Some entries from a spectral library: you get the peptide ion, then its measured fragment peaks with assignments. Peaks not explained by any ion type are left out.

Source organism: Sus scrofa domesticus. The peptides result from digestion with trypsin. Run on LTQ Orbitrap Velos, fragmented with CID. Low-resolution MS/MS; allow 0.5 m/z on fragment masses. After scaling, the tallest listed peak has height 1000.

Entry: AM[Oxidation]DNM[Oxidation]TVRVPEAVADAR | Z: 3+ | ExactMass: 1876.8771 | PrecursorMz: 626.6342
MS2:
[246.31,515] "y2"
[432.11,161] "y4"
[525.80,293] "b9^2+"
[531.22,350] "y5"
[542.49,349] "y10^2+"
[574.37,706] "b10^2+"
[674.48,177] "b12^2+"
[723.90,205] "b13^2+"
[773.13,180] "y14^2+"
[828.48,1000] "y8"
[829.55,315] "y8 isotope"
[830.70,545] "y15^2+"
[904.41,320] "y16^2+"
Probability: 99%